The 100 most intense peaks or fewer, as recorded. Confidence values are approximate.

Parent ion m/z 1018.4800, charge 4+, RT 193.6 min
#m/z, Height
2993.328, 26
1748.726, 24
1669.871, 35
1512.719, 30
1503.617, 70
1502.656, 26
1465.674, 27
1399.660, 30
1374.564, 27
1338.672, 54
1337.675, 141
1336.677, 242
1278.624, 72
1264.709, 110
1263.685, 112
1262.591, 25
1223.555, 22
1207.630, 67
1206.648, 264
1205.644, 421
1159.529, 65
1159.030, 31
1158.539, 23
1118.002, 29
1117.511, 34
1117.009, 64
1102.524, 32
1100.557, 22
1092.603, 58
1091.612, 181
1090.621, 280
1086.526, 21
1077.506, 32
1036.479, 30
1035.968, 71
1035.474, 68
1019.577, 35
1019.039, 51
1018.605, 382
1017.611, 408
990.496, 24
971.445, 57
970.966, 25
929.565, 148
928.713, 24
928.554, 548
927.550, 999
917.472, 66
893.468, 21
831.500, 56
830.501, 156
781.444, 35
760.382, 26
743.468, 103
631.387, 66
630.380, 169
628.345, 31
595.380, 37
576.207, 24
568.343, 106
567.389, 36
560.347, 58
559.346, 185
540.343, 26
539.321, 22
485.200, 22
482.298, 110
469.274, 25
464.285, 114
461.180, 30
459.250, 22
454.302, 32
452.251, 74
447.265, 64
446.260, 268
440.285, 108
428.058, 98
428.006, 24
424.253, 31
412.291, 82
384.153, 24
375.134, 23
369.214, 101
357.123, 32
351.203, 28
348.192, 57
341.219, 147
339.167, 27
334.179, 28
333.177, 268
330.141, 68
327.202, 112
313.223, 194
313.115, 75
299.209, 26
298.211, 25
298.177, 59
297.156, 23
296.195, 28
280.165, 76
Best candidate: LGGLVQPHDGQC[+57.0215]HLNEANEYTASNQMDYPSLALLGEK isolated at M+1 - possible; LGGLVQPHDGQC[+57.0215]HLNEANEYTASN[+0.9840]QMDYPSLALLGEK - unlikely; LGGLVQPHDGQC[+57.0215]HLNEANEYTASNQ[+0.9840]MDYPSLALLGEK - unlikely
Protein match: Integrin beta-5 (ITGB5, P18084)
Location: 289-325
Neutral mass: 4069.891 Da (M+1 peak)
Annotated peaks (first sequence):
280.165	internal PSL-H2O
298.177	internal PSL
298.211	internal LAL
313.223	a4
327.202	internal GGLV
330.141	internal SNQ
333.177	y3
334.179	y3 M+1
341.219	b4
369.214	internal PSLA
375.134	internal QMD
412.291	a5
440.285	b5
446.260	y4
447.265	y4 M+1
459.250	b9(2+)
461.180	internal SNQM
464.285	y9(2+)
482.298	internal PSLAL
559.346	y5
560.347	y5 M+1
568.343	b6
595.380	internal PSLALL
630.380	y6
631.387	y6 M+1
743.468	y7
830.501	y8
831.500	y8 M+1
917.472	b9
927.550	y9
928.554	y9 M+1
929.565	y9 M+2
970.966	b18(2+)
1035.474	b19(2+)
1035.968	b19(2+) M+1
1090.621	y10
1117.009	b20(2+)
1117.511	b20(2+) M+1
1158.539	b21-H2O(2+)
1205.644	y11
1206.648	y11 M+1
1262.591	b12
1336.677	y12
1337.675	y12 M+1
1338.672	y12 M+2
1399.660	b13
1512.719	b14

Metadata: Sample from Homo sapiens. Proteins were cut into peptides with trypsin. The method of fragmentation was HCD.